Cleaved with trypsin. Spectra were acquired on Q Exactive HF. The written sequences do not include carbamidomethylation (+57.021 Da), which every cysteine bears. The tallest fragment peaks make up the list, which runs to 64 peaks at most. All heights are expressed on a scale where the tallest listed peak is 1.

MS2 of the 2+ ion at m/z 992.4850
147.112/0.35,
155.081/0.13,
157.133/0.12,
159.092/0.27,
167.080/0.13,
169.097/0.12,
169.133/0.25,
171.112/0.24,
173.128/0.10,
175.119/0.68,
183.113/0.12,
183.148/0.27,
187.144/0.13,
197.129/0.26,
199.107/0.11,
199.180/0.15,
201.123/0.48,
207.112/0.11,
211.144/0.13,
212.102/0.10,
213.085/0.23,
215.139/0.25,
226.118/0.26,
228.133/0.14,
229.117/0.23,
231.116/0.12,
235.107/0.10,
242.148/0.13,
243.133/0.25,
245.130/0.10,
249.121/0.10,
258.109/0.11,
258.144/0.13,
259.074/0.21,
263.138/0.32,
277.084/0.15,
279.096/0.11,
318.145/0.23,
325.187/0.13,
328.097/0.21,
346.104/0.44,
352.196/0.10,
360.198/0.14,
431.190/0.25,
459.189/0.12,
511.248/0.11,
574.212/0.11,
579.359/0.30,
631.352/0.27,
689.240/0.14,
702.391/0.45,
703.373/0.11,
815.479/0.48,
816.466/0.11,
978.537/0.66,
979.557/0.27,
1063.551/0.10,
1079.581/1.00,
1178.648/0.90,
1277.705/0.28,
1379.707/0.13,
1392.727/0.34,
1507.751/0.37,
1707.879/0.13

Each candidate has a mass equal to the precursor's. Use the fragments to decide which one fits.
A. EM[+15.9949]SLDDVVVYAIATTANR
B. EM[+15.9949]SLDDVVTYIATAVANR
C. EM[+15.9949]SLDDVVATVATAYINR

B, i.e. EM[+15.9949]SLDDVVTYIATAVANR.

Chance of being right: 0.99
What each peak is: 171.11 -> internal-AV, 173.13 -> internal-SL-CO, 175.12 -> y1, 183.11 -> internal-SL-H2O, 201.12 -> internal-SL, 213.09 -> b2-CH4SO, 229.12 -> internal-LD, 242.15 -> internal-AVA, 259.07 -> b2-H2O, 277.08 -> b2, 346.10 -> b3-H2O, 360.20 -> y3, 459.19 -> b4-H2O, 574.21 -> b5-H2O, 631.35 -> y6, 689.24 -> b6-H2O, 702.39 -> y7, 815.48 -> y8, 978.54 -> y9, 1079.58 -> y10, 1178.65 -> y11, 1277.71 -> y12, 1392.73 -> y13, 1507.75 -> y14, 1707.88 -> y16